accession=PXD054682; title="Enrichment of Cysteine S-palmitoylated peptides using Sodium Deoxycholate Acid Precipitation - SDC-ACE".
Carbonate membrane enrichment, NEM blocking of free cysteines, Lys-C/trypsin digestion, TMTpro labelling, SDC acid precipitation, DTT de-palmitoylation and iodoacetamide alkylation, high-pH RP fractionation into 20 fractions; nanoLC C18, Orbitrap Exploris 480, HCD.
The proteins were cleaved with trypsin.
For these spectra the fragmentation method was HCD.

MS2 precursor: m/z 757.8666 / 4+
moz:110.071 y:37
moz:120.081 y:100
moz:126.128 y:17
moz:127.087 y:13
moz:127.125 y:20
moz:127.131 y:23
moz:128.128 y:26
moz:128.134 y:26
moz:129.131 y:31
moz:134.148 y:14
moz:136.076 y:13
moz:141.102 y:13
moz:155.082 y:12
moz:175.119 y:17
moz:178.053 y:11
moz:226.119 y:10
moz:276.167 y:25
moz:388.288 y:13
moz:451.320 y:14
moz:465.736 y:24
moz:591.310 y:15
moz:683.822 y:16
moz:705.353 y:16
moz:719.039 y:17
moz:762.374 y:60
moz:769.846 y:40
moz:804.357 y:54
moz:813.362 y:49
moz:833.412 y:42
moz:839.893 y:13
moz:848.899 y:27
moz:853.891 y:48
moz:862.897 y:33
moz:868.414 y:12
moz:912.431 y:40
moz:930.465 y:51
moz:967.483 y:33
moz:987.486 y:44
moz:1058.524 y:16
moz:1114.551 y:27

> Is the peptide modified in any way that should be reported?
Yes, record carbamidomethylation on C2.

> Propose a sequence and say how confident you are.
1. FC(+57.02)RQYLVFHDGDSVVFAGPAGNSVETR (confidence 0.99)

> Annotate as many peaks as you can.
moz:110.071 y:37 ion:Imm-H
moz:120.081 y:100 ion:Imm-F
moz:126.128 y:17 ion:n/a
moz:127.087 y:13 ion:internal-GP-28
moz:127.125 y:20 ion:n/a
moz:127.131 y:23 ion:n/a
moz:128.128 y:26 ion:n/a
moz:128.134 y:26 ion:n/a
moz:129.131 y:31 ion:n/a
moz:134.148 y:14 ion:n/a
moz:136.076 y:13 ion:Imm-Y
moz:141.102 y:13 ion:n/a
moz:155.082 y:12 ion:internal-GP
moz:175.119 y:17 ion:y1
moz:178.053 y:11 ion:n/a
moz:226.119 y:10 ion:internal-AGP
moz:276.167 y:25 ion:y2
moz:388.288 y:13 ion:n/a
moz:451.320 y:14 ion:n/a
moz:465.736 y:24 ion:y9^2
moz:591.310 y:15 ion:y5
moz:683.822 y:16 ion:b10^2
moz:705.353 y:16 ion:y6
moz:719.039 y:17 ion:n/a
moz:762.374 y:60 ion:y7
moz:769.846 y:40 ion:b12^2
moz:804.357 y:54 ion:b13-18^2
moz:813.362 y:49 ion:b13^2
moz:833.412 y:42 ion:y8
moz:839.893 y:13 ion:n/a
moz:848.899 y:27 ion:n/a
moz:853.891 y:48 ion:b14-18^2
moz:862.897 y:33 ion:b14^2
moz:868.414 y:12 ion:b6
moz:912.431 y:40 ion:b15^2
moz:930.465 y:51 ion:y9
moz:967.483 y:33 ion:b7
moz:987.486 y:44 ion:y10
moz:1058.524 y:16 ion:y11
moz:1114.551 y:27 ion:b8

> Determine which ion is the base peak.
mz=120.081; ion=Imm-F; description=the immonium ion of phenylalanine

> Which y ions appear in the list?
y1, y2, y5, y6, y7, y8, y9, y10 and y11.